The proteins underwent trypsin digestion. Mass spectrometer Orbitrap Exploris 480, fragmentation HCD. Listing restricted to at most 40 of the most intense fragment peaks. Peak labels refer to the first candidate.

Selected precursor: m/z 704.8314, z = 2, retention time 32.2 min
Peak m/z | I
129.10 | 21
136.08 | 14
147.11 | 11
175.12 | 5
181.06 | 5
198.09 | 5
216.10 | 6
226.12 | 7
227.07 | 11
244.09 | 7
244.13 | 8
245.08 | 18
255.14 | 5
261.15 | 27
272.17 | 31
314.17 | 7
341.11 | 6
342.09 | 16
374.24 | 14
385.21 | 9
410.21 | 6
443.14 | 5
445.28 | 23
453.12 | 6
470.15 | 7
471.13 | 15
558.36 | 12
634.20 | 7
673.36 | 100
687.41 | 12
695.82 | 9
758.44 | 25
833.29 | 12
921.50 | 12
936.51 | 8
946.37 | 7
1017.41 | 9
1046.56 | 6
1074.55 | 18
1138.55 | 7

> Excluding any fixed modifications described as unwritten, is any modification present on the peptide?
The answer is no.

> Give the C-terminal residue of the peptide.
K, that is, lysine.

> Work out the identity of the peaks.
{"y1": 147.11, "y2": 261.15, "y3": 374.24, "y4": 445.28, "y5": 558.36, "y6": 687.41, "y7": 758.44, "y8": 921.50, "b2": 244.09, "y1-H2O": 129.10, "y2-NH3": 244.13, "b2-NH3": 227.07, "b3-H2O": 341.11, "b3-NH3": 342.09, "b4-H2O": 470.15, "b4-NH3": 471.13, "b5-NH3": 634.20, "b7-H2O": 833.29, "b8-H2O": 946.37, "b9-H2O": 1017.41, "a2": 216.10, "precursor-H2O^2": 695.82, "internal-DE": 245.08, "internal-AEI": 314.17, "internal-AEIA": 385.21, "immonium Y": 136.08}

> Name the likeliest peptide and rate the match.
1) QDDEYAEIALNK, probability 99%